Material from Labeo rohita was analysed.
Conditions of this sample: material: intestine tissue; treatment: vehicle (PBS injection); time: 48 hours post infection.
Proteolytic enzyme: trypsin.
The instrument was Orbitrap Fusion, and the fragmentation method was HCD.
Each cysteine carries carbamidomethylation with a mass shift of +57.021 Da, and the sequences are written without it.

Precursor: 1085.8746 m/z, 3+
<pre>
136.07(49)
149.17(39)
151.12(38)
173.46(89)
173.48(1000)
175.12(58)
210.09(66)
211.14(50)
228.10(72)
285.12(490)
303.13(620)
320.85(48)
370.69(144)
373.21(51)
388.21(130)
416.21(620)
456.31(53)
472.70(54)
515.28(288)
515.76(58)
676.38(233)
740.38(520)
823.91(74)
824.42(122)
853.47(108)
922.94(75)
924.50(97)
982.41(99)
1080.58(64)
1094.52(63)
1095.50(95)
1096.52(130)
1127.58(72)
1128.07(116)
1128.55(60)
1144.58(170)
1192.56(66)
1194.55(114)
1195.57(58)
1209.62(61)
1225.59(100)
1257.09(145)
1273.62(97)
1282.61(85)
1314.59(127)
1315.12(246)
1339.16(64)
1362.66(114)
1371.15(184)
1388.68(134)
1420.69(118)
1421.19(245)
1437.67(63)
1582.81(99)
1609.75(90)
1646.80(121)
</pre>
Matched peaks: {"175.12": "y1", "740.38": "y6", "370.69": "y6++", "853.47": "y7", "924.50": "y8", "1144.58": "y10", "1273.62": "y11", "1646.80": "y14", "823.91": "y14++", "1127.58": "y20++", "1257.09": "y23++", "1314.59": "y24++", "1371.15": "y25++", "1420.69": "y26++", "303.13": "b3", "416.21": "b4", "515.28": "b5", "1609.75": "b16", "676.38": "y6-CH4SO", "1080.58": "y10-CH4SO", "1209.62": "y11-CH4SO", "1582.81": "y14-CH4SO", "1339.16": "y25-CH4SO++", "1362.66": "y25-NH3++", "228.10": "b2-H2O", "285.12": "b3-H2O", "388.21": "a4", "211.14": "PI internal", "136.07": "Y immonium", "824.42": "y14++ 13C", "1421.19": "y26++ 13C"}
Proposed sequence: (carb)-TTGIVLDSGDGVTHNVPIYEGYALPHAIM(ox)R
Reliability: less likely, 25%
Other candidates: (carb)-TTGIVLDSGDGVTHNVPIYEGYALP(ox)HAIMR [less likely, 15%]
The peaks do not settle the modification site.